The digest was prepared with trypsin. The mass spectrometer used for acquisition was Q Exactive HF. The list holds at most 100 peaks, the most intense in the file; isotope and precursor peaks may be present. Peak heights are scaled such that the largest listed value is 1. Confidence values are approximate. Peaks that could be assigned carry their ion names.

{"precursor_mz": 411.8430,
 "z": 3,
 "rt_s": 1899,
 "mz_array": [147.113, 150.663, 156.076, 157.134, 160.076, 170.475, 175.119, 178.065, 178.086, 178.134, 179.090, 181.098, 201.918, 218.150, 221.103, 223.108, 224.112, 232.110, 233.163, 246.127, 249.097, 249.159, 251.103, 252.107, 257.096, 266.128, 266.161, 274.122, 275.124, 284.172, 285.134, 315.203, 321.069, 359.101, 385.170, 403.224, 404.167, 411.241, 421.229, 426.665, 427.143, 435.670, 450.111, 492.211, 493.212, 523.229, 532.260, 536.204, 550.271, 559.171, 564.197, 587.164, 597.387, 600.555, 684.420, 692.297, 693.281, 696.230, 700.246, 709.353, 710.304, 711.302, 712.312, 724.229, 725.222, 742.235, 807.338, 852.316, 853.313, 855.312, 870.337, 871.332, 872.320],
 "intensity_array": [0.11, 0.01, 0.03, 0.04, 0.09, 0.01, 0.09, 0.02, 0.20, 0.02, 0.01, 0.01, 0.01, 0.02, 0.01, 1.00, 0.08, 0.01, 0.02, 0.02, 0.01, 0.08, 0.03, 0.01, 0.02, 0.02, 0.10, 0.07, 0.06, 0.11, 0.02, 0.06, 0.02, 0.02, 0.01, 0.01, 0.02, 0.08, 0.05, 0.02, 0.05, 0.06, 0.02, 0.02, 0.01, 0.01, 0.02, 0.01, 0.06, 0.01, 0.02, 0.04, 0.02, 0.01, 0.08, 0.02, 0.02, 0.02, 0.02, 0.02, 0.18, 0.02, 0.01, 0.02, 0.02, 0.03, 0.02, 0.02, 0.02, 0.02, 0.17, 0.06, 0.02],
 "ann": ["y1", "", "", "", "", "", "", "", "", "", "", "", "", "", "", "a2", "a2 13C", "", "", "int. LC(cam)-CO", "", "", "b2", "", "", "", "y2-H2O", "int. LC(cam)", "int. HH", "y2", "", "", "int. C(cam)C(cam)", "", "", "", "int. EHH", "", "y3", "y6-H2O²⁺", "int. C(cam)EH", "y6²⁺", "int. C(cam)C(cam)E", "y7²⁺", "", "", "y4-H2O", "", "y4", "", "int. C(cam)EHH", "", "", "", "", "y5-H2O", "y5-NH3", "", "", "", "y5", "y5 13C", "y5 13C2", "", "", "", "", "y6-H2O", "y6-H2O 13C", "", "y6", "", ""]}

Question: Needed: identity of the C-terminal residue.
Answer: Lysine (K).

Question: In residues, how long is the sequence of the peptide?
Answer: Its length is 9 residues.

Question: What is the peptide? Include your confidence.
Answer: SYLC(cam)C(cam)EHHK
Posterior probability: 0.99
Other contenders: none